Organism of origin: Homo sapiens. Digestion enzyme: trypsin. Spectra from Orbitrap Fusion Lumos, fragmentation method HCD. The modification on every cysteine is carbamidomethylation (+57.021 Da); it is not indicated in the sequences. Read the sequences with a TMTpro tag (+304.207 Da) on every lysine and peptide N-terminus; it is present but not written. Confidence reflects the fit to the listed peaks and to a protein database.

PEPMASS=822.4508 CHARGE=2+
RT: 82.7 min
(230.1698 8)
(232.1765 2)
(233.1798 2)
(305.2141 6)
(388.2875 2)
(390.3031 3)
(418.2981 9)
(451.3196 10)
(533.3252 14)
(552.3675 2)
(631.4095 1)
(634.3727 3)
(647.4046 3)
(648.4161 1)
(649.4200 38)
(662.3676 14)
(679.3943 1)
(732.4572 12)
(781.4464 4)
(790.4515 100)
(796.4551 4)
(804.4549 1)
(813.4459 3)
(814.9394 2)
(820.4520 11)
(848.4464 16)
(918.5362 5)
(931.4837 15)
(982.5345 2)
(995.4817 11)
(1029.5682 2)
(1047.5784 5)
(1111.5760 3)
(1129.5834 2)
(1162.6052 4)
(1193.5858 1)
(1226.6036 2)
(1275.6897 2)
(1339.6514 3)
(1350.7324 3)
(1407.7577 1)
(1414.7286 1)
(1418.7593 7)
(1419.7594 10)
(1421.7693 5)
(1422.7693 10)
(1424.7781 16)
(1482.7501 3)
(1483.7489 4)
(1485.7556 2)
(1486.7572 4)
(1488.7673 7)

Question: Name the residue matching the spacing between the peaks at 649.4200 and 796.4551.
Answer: Measured gap 147.0351 versus residue mass 147.0354: a match to methionine (M) with oxidation.

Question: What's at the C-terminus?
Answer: Lysine, written K.

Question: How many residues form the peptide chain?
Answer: Peptide length = 8 residues.

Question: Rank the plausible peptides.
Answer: LDEWM(+15.99)PTK
Probability: 99%

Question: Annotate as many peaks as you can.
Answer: tag ion at 305.2141; a1 at 390.3031; b1 at 418.2981; y1 at 451.3196; b2 at 533.3252; y2 at 552.3675; y3-H2O at 631.4095; a3 at 634.3727; y3 at 649.4200; b3 at 662.3676; y4-CH4SO at 732.4572; precursor-CH4SO++ at 790.4515; y4 at 796.4551; precursor-H2O++ at 813.4459; a4 at 820.4520; b4 at 848.4464; y5-CH4SO at 918.5362; b5-CH4SO at 931.4837; y5 at 982.5345; b5 at 995.4817; y6-CH4SO at 1047.5784; y6 at 1111.5760; b7-CH4SO at 1129.5834; y7-CH4SO at 1162.6052; b7 at 1193.5858; y7 at 1226.6036

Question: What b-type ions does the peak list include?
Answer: b1, b2, b3, b4, b5 and b7.

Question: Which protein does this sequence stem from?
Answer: Large ribosomal subunit protein mL39 (MRPL39, Q9NYK5), residues 189 to 196.